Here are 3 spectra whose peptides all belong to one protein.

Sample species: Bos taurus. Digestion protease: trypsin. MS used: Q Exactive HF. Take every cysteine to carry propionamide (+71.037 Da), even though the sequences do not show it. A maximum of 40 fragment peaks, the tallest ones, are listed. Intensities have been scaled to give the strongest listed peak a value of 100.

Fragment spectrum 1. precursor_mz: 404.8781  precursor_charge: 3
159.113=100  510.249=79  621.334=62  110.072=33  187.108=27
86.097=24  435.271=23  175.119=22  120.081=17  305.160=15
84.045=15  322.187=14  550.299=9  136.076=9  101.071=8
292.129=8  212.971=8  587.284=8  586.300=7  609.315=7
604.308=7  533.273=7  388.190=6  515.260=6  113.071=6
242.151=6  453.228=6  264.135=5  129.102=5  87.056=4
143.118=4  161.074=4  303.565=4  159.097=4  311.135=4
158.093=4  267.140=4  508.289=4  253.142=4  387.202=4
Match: QYLQAVGMFR
Reliability: high
Peak assignments: 84.045 immonium Q-NH3, 86.097 immonium L/I, 101.071 a1, 120.081 immonium F, 136.076 immonium Y, 158.093 y1-NH3, 175.119 y1, 242.151 internal-LQ, 264.135 a2, 292.129 b2, 305.160 y5^2, 322.187 y2, 387.202 b3-H2O, 388.190 b3-NH3, 453.228 y3, 510.249 y4, 515.260 b4-H2O, 533.273 b4, 586.300 b5-H2O, 587.284 b5-NH3, 604.308 b5, 609.315 y5

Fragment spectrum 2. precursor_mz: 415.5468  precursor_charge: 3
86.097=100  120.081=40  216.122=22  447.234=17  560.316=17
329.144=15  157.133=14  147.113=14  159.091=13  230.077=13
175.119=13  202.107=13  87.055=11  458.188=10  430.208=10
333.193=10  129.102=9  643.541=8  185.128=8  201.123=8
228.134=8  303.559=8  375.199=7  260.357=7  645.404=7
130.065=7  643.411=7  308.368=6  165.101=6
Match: NDVENILNWK
Reliability: high
Peak assignments: 86.097 immonium L/I, 87.055 a1, 129.102 y1-H2O, 147.113 y1, 159.091 immonium W, 228.134 internal-NI, 230.077 b2, 329.144 b3, 333.193 y2, 430.208 y3-NH3, 447.234 y3, 458.188 b4, 560.316 y4

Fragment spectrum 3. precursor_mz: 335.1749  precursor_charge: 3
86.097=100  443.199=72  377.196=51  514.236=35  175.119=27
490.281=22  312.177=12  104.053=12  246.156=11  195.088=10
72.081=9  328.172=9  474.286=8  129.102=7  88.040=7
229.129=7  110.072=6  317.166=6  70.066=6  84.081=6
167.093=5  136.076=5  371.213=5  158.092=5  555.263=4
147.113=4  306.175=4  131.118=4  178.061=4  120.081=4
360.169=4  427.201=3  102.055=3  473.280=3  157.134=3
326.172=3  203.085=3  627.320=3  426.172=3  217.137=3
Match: RGNDAIMAR
Reliability: high
Peak assignments: 86.097 immonium L/I, 88.040 immonium D, 104.053 immonium M, 158.092 y1-NH3, 175.119 y1, 203.085 internal-MA, 229.129 y2-NH3, 246.156 y2, 328.172 b3, 360.169 y3-NH3, 377.196 y3, 426.172 b4-NH3, 443.199 b4, 490.281 y4, 514.236 b5, 627.320 b6

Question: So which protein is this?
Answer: Cytoplasmic aconitate hydratase (ACO1, Q0VCU1).

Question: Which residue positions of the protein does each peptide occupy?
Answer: NDVENILNWK (58-67), QYLQAVGMFR (335-344), RGNDAIMAR (713-721).

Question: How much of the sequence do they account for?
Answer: 29 of the 889 residues, or 3%.